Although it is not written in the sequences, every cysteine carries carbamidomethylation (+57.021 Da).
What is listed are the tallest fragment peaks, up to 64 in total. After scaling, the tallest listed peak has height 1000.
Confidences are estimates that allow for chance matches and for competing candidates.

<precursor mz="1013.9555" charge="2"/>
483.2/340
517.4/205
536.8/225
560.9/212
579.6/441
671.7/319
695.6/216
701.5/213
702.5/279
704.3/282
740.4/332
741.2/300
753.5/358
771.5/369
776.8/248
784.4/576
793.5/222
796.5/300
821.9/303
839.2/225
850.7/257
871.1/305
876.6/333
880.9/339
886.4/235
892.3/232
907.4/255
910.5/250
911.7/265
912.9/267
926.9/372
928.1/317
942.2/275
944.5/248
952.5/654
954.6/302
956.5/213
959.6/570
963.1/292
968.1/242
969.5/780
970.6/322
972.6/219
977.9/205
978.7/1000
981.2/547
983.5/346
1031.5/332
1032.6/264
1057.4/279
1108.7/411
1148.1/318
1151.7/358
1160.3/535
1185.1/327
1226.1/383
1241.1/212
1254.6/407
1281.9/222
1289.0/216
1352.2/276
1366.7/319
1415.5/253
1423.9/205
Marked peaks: nothing assigned
Matches: none found
Observed mass: 2025.896 Da

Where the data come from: The biological material was derived from Drosophila melanogaster. Sample details: material: brain (adult neurons); genotype: elavGS-driven polyGR (90-100 repeats) with GSTAP tag; treatment: bait: polyGR; extract: tandem affinity purification (GSTAP). Cleaved with trypsin. Which instrument and fragmentation? LTQ Orbitrap Velos and CID. MS2 resolution: low (0.5 m/z tolerance).